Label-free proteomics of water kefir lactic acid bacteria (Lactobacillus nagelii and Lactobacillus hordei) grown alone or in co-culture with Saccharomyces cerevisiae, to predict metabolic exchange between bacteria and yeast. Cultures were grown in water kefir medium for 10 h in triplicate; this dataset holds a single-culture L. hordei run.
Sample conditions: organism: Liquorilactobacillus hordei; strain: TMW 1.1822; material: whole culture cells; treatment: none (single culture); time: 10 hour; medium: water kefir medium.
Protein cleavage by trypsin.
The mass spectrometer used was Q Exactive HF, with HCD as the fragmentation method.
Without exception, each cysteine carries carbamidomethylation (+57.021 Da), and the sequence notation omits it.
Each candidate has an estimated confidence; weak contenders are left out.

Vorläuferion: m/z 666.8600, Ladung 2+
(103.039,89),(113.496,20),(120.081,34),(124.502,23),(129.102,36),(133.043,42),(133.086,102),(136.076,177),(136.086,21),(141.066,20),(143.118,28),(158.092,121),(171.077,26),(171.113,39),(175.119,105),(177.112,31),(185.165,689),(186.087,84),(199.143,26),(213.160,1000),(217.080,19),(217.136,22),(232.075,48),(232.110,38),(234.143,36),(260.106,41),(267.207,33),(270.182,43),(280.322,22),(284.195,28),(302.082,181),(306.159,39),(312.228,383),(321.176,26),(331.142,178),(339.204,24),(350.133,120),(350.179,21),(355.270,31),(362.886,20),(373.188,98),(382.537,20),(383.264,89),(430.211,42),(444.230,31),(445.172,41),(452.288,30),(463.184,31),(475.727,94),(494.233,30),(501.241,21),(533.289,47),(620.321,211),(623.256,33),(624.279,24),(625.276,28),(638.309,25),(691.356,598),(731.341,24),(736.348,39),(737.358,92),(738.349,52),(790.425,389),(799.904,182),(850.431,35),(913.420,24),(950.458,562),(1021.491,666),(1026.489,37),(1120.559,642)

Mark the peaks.
y1 +R 175.12; y2 +M 306.16; y4 +NI 533.29; y5 +S 620.32; y6 +A 691.36; y7 +V 790.43; y8 +C 950.46; y8(2+) 475.73; y9 +A 1021.49; y10 +V 1120.56; b2 +IV 213.16; b3 +V 312.23; b4 +A 383.26; y1-NH3 158.09; a2 185.17; a4 355.27; int VA-CO 143.12; int VA 171.11; int VV 199.14; int AC 232.08; int CV-CO 232.11; int CV 260.11; int VVA 270.18; int VAC 331.14; int VVAC 430.21; immonium C(cam) 133.04

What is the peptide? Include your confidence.
IVVACVASNIMR (prob. 0.99)

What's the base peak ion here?
At m/z 213.160 the ion is b2, which denotes the first 2 residues (IV), charge 1+.

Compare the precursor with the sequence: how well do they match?
Referenced to the computed m/z of 666.8600, the error is +0.1 ppm.

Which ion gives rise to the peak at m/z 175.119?
That's y1 at m/z 175.119, in other words the last residue (R), charge 1+.

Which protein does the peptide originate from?
Ribonuclease J (rnj, A0A3Q8CYS2, Liquorilactobacillus hordei), residues 223 to 234.